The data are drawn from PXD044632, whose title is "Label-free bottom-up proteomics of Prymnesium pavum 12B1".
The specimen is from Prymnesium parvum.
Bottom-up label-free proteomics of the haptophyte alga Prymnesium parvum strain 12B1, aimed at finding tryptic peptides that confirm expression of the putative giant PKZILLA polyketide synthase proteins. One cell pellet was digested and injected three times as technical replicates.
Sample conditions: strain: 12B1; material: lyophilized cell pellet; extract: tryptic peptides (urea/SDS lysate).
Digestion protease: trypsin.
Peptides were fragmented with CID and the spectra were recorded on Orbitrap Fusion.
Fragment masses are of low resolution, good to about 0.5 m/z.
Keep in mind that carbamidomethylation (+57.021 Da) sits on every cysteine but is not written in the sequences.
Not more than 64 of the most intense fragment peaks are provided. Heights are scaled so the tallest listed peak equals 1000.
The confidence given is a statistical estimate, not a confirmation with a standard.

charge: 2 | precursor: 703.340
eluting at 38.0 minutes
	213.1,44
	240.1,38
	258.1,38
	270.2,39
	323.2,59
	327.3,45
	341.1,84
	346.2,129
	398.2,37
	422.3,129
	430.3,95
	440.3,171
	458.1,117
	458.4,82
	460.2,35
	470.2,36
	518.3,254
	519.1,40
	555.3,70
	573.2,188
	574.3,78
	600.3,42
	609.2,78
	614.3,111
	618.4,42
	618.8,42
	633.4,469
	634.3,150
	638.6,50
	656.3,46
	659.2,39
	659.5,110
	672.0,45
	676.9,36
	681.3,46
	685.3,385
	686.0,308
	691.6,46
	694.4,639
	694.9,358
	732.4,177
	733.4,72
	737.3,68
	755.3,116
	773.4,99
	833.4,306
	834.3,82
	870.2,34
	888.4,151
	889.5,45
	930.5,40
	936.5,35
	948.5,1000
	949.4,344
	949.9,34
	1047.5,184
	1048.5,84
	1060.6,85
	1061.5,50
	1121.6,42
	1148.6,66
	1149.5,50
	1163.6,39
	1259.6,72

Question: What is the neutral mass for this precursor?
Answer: The calculation (m/z − 1.00728) × 2 returns 1404.665 Da.

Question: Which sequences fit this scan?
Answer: LGSTVDTVDGDAQK
Posterior probability: 99%

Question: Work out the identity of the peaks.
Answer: 346.2 = y3; 518.3 = y5; 633.4 = y6; 732.4 = y7; 833.4 = y8; 948.5 = y9; 1047.5 = y10; 1148.6 = y11; 618.4 = y12(2+); 458.1 = b5; 573.2 = b6; 773.4 = b8; 888.4 = b9; 1060.6 = b11; 1259.6 = b13; 930.5 = y9-H2O; 240.1 = b3-H2O; 341.1 = b4-H2O; 440.3 = b5-H2O; 555.3 = b6-H2O; 656.3 = b7-H2O; 755.3 = b8-H2O; 430.3 = a5; 694.4 = precursor-H2O(2+); 574.3 = b6 isotope; 634.3 = y6 isotope; 733.4 = y7 isotope; 834.3 = y8 isotope; 889.5 = b9 isotope; 949.4 = y9 isotope; 1048.5 = y10 isotope; 1061.5 = b11 isotope; 1149.5 = y11 isotope